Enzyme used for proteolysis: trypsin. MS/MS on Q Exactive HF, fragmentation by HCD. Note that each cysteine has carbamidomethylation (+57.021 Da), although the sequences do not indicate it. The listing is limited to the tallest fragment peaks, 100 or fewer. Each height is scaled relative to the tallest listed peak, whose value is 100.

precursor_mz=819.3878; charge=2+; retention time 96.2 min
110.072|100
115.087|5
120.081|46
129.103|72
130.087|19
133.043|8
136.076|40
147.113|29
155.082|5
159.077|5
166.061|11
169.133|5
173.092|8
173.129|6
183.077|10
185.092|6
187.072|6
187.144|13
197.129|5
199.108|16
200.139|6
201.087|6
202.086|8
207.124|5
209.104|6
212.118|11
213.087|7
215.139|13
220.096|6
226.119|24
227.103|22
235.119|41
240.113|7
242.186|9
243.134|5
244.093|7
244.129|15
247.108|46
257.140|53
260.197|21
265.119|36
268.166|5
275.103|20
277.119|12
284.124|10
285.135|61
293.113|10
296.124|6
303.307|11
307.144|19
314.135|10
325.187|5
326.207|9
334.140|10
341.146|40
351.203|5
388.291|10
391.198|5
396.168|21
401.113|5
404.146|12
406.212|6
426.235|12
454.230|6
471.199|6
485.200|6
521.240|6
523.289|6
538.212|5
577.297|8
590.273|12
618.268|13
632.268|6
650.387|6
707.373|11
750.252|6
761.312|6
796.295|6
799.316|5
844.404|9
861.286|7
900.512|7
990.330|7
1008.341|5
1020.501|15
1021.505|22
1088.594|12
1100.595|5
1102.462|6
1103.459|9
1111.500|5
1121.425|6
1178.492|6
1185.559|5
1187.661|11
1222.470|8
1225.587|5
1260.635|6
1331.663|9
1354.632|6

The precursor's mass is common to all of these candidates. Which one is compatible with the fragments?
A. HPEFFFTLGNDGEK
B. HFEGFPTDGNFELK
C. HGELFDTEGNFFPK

HFEGFPTDGNFELK, listed as B.

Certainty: high, 99%
Peaks accounted for: imm H at 110.072, imm F at 120.081, y1-H2O at 129.103, y1-NH3 at 130.087, y1 at 147.113, y2-H2O at 242.186, a2 at 257.140, y2 at 260.197, b2 at 285.135, int PTD-H2O at 296.124, int PTD at 314.135, int FEG at 334.140, b3-H2O at 396.168, b4 at 471.199, int PTDGN at 485.200, a5 at 590.273, b5 at 618.268, int PTDGNF at 632.268, y6 at 707.373, y9 at 1020.501, b10 at 1102.462